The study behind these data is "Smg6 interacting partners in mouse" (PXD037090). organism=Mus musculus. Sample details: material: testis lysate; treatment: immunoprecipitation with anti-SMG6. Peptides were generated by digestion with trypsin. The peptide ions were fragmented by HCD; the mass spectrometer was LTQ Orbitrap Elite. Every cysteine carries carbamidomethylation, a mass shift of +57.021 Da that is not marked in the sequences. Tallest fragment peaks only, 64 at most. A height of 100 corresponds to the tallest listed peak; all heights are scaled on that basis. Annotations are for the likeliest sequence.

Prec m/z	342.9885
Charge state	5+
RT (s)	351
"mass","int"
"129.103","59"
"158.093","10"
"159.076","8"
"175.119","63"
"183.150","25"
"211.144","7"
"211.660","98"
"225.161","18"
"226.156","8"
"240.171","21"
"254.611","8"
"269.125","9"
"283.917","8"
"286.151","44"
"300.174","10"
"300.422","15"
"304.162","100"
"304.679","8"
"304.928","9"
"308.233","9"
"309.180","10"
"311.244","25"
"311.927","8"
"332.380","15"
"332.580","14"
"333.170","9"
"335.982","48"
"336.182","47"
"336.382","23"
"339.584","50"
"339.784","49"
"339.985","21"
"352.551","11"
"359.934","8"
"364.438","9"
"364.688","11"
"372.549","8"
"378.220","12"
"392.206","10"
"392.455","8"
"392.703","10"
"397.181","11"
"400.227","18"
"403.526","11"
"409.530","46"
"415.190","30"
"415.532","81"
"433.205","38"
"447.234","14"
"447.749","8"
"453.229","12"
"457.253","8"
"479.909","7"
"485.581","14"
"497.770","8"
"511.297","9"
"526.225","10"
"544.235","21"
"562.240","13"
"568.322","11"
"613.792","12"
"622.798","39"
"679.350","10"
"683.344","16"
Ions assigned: 129.103 b2^2+, 158.093 y1-NH3, 175.119 y1, 183.150 internal-PL-CO, 211.144 internal-PL, 226.156 internal-KP, 240.171 b2-NH3, 269.125 y6^3+, 286.151 y2-H2O, 304.162 y2, 339.584 prec-NH3^5+, 339.784 prec-NH3^5+ isotope, 339.985 prec-NH3^5+ 2nd isotope, 415.190 y3-H2O, 415.532 y10^3+, 433.205 y3, 453.229 y11^3+, 485.581 y12^3+, 511.297 internal-ERPK, 544.235 y4-H2O, 613.792 y10-H2O^2+, 622.798 y10^2+
First choice: KKPLGERPKDEEER
P(correct): 99%
Mods: none | Backbone bonds with an ion: 7 of 13 | Taxon: Mus musculus | Observed mass: 1709.906 Da | Order not fixed by the main ion series: G5-P8, K9-E11